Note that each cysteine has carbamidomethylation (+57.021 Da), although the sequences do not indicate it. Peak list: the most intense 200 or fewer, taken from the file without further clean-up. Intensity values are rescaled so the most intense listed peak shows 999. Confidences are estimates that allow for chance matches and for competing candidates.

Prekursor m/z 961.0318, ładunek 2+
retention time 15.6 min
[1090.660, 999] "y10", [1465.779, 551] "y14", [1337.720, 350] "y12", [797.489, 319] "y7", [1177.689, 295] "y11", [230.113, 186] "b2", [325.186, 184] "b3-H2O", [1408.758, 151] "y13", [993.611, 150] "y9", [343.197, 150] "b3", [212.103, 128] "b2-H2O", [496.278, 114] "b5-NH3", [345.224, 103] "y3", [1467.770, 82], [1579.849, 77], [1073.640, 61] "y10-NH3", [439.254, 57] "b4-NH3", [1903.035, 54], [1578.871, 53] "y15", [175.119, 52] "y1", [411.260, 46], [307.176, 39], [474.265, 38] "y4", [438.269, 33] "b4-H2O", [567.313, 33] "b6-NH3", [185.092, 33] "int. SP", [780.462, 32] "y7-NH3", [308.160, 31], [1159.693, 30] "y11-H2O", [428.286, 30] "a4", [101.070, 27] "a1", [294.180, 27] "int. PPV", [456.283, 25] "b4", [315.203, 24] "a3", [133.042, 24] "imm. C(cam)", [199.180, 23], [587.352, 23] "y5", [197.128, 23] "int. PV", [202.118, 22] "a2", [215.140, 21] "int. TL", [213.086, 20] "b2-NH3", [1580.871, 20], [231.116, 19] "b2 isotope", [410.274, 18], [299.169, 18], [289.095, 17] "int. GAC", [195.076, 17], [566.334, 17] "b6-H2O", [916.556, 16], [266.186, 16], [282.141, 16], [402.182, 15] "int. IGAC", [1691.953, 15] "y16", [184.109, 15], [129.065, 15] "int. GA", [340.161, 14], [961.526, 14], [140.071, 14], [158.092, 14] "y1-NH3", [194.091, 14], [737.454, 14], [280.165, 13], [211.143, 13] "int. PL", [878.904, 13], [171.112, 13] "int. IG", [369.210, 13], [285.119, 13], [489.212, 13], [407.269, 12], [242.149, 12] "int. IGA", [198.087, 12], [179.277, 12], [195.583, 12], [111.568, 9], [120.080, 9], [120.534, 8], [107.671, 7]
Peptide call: QTLIGACSPPVPLLEGLR (0.99)
Calculated mass: 1920.0503 Da
Cleavages seen: 13 of 17
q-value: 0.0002
Precursor neutral mass: 1920.049 Da

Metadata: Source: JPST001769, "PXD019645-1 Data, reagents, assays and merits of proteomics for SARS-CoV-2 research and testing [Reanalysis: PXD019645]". The proteins underwent trypsin digestion. Instrument for these spectra: Orbitrap Fusion Lumos.